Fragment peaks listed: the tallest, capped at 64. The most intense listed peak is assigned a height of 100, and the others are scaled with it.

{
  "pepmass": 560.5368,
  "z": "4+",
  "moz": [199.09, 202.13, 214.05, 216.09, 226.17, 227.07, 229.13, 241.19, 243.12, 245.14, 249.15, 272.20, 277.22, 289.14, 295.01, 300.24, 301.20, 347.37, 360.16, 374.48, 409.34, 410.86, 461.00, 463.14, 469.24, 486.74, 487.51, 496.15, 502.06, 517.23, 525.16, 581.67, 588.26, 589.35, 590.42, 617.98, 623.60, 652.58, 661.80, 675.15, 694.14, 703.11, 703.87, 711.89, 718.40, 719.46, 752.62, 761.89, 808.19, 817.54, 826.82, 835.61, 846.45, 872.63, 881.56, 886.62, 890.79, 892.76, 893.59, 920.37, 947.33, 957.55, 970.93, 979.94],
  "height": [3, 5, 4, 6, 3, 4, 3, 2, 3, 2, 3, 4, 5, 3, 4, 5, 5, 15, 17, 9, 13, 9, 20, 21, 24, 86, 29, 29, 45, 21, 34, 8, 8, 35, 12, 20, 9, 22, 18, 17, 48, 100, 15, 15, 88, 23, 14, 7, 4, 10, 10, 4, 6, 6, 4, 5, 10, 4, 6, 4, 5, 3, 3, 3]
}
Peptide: VVHYAHLVEEGSTVEEIAEK (confidence 0.99)
Elemental formula: C99H155N25O34
Precursor error: +0.6 ppm
Cleavages seen: 11 of 19
Precursor neutral mass: 2238.118 Da
Identified fragments: 703.11 b13-H2O²⁺, 718.40 y6, 589.35 y5, 525.16 b9²⁺, 719.46 y6 iso1, 652.58 b12-H2O²⁺ or y12-NH3²⁺, 617.98 b11²⁺, 661.80 b12²⁺, 347.37 y3, 711.89 b13²⁺, 752.62 b14-H2O²⁺, 409.34 y7²⁺, 590.42 y5 iso1, 890.79 b16²⁺, 817.54 y7, 410.86 b7²⁺, 835.61 y15²⁺, 199.09 b2

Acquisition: The sample material stems from Populus tremula x Populus alba. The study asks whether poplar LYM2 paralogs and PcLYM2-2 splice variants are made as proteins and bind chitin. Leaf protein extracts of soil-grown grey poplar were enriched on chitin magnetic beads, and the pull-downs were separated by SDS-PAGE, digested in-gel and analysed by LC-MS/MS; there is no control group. Sample details: strain: INRA 717-1B4; material: leaf; extract: chitin bead affinity pull-down, SDS-PAGE gel slice in-gel tryptic digest. Enzyme used for proteolysis: trypsin. Which instrument? LTQ Orbitrap Velos. Fragment masses are of low resolution, good to about 0.5 m/z.